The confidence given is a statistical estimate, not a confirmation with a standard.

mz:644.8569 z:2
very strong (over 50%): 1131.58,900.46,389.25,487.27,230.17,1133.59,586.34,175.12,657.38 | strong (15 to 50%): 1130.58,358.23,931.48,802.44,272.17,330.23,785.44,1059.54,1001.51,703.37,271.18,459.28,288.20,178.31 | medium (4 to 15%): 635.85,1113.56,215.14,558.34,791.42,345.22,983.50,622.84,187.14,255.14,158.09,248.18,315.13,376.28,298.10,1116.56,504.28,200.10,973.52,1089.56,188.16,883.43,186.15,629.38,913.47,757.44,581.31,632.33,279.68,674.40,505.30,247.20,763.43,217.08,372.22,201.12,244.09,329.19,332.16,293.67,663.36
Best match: [TMT6plex]-QEVAQDTLR
Posterior probability: 0.99
PTMs: a TMT 6/10/11-plex tag on the N-terminus
Calculated monoisotopic mass: 1287.6986 Da
Matched intensity: 67%
From protein: Torsin-1A-interacting protein 2 (Tor1aip2, Q8BYU6)
Taxon: Mus musculus
Measured neutral mass: 1287.699 Da
Stretches of unproven order: none
Interpreted peaks: 158.09 (y1-NH3) | 175.12 (y1) | 187.14 (internal-TL-CO) | 200.10 (internal-AQ) | 215.14 (internal-TL) | 217.08 (internal-DT) | 230.17 (intact tag) | 244.09 (internal-QD) | 271.18 (y2-NH3) | 288.20 (y2) | 315.13 (internal-AQD) | 330.23 (a1) | 358.23 (b1) | 372.22 (y3-NH3) | 389.25 (y3) | 459.28 (a2) | 487.27 (b2) | 504.28 (y4) | 558.34 (a3) | 586.34 (b3) | 629.38 (a4) | 632.33 (y5) | 635.85 (p-H2O++) | 657.38 (b4) | 703.37 (y6) | 757.44 (a5) | 785.44 (b5) | 802.44 (y7) | 883.43 (b6-NH3) | 900.46 (b6) | 913.47 (y8-H2O) | 931.48 (y8) | 973.52 (a7) | 983.50 (b7-H2O) | 1001.51 (b7)

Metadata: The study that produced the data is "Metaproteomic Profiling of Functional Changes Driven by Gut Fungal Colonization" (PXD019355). The sample material stems from Mus musculus. Recorded for this sample: material: jejunal tissue. Protease used: trypsin. How were the spectra acquired? On Orbitrap Fusion Lumos, using HCD.